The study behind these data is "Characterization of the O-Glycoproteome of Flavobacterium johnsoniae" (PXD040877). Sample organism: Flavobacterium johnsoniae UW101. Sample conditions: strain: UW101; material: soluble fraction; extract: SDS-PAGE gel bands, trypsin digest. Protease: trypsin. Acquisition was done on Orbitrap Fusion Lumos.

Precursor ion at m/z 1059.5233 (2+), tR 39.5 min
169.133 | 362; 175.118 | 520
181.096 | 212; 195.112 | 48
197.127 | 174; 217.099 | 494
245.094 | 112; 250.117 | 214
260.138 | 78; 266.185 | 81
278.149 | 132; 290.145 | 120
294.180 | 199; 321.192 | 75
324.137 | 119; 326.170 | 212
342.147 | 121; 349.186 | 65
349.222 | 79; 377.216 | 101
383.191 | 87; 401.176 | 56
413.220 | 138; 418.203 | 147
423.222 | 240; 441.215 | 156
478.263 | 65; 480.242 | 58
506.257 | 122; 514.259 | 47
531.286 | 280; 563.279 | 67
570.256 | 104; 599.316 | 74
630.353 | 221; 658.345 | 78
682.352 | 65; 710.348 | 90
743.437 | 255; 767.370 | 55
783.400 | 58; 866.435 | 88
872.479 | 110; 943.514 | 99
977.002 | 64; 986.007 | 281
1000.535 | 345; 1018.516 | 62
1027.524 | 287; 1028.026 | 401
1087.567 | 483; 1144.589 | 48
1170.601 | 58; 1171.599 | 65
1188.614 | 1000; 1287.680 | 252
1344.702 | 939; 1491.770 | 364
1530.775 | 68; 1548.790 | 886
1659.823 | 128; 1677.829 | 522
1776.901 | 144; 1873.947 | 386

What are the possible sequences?
M(ox)PPVEGFGVTSGAEIVLQDR
Estimated confidence: firm, 99%

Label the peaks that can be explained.
169.133 → int PV-CO
175.118 → y1
181.096 → b2-CH4SO
195.112 → int PP
197.127 → int PV
217.099 → a2
245.094 → b2
278.149 → b3-CH4SO
290.145 → y2
294.180 → int PPV
324.137 → b3-H2O
326.170 → int PVE
342.147 → b3
377.216 → b4-CH4SO
383.191 → int PVEG
401.176 → y3-NH3
413.220 → a4
418.203 → y3
423.222 → int PPVE
441.215 → b4
480.242 → int PPVEG
506.257 → b5-CH4SO
514.259 → y4-NH3
531.286 → y4
563.279 → b6-CH4SO
570.256 → b5
630.353 → y5
710.348 → b7-CH4SO
743.437 → y6
767.370 → b8-CH4SO
866.435 → b9-CH4SO
872.479 → y7
943.514 → y8
977.002 → y19-H2O 2+
986.007 → y19 2+
1000.535 → y9
1027.524 → precursor-CH4SO 2+
1028.026 → precursor-CH4SO 2+ isotope
1087.567 → y10
1170.601 → y11-H2O
1171.599 → y11-NH3
1188.614 → y11
1287.680 → y12
1344.702 → y13
1491.770 → y14
1530.775 → y15-H2O
1548.790 → y15
1659.823 → y16-H2O
1677.829 → y16
1776.901 → y17
1873.947 → y18

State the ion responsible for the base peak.
That's y11 at m/z 1188.614, in other words the last 11 residues (TSGAEIVLQDR), charge 1+.